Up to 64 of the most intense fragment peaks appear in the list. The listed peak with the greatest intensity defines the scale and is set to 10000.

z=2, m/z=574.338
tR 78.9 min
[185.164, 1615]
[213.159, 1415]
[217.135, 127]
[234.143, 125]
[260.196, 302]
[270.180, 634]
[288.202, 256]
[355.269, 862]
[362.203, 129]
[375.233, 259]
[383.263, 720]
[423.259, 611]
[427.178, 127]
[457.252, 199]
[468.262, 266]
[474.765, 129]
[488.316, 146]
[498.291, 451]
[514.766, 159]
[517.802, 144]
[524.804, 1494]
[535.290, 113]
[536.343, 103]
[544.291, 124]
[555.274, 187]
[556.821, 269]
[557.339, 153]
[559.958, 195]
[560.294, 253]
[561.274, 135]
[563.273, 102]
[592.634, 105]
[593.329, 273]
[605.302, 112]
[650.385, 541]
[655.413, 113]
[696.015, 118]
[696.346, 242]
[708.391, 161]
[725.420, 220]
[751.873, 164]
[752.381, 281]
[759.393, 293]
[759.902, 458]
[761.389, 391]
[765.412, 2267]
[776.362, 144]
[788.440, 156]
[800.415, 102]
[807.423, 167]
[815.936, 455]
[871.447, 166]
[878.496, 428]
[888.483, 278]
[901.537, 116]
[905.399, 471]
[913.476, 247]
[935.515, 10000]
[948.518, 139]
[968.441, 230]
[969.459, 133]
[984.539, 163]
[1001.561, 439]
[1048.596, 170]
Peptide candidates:
#1 VLGLDNLYLK	0.99
Theoretical neutral mass: 1146.6649 Da; Explained intensity: 74%; Cleavages seen: 9 of 9; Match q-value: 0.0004; Order not fixed by the main ion series: none
Annotation:
185.164 → a2
213.159 → b2
260.196 → y2
270.180 → b3
355.269 → a4
383.263 → b4
423.259 → y3
468.262 → y8 2+
498.291 → b5
524.804 → y9 2+
536.343 → y4
650.385 → y5
708.391 → b7-NH3
725.420 → b7
765.412 → y6
871.447 → b8-NH3
878.496 → y7
888.483 → b8
935.515 → y8
984.539 → b9-NH3
1001.561 → b9
1048.596 → y9

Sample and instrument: Enzymatic digestion was performed using trypsin. The instrument in this experiment was LTQ Orbitrap Velos; ions were fragmented by CID.